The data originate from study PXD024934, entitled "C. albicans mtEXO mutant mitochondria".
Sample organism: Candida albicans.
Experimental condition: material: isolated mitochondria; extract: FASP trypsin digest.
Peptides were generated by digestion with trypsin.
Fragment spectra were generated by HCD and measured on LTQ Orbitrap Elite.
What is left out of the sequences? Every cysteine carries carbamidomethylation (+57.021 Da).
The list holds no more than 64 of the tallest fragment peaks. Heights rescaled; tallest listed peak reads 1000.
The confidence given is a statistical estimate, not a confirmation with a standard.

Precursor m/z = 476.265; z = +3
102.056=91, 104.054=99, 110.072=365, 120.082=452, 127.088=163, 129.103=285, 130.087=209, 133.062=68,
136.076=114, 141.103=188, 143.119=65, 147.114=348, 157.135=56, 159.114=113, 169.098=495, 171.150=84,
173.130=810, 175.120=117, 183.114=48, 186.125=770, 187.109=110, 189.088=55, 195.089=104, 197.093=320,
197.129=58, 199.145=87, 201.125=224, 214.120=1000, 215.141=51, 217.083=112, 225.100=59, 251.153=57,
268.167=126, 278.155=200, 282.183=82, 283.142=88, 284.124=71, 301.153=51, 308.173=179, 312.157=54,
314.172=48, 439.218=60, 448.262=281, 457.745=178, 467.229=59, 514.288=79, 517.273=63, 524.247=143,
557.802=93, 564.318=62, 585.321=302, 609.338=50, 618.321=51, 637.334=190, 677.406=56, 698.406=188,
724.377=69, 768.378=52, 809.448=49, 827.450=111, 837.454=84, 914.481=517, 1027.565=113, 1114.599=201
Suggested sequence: VNVSLSELHGIMK
Confidence: firm
Other contenders: none
Mods: none
Elemental formula: C62H107N17O19S
Calculated mass: 1425.7650 Da
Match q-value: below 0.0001
Source protein: ATP-dependent RNA helicase MSS116, mitochondrial (MSS116, Q5APM7)
Location: 329-341
Precursor neutral mass: 1425.773 Da
Order not shown by the fragments: V1-N2, G10-I11
Fragment annotation: y1 +K (147.11), y2 +M (278.16), y4 +GI (448.26), y5 +H (585.32), y6 +L (698.41), y7 +E (827.45), y8 +S (914.48), y8++ (457.75), y9 +L (1027.57), y9++ (514.29), y10 +S (1114.60), y10++ (557.80), b2 +VN (214.12), y1-H2O (129.10), y1-NH3 (130.09), b2-NH3 (197.09), a2 (186.13), int(VS-CO) (159.11), int(VS-H2O) (169.10), int(SL-CO) (173.13), int(SL-H2O) (183.11), int(VS) (187.11), int(SE-CO) (189.09), int(HG) (195.09), int(SL) (201.13), int(SE) (217.08), int(LH) (251.15), int(NVS-H2O) (283.14), int(NVS) (301.15), int(LHG) (308.17), int(HGIM) (439.22), int(SELH) (467.23), immonium E (102.06), immonium M (104.05), immonium H (110.07)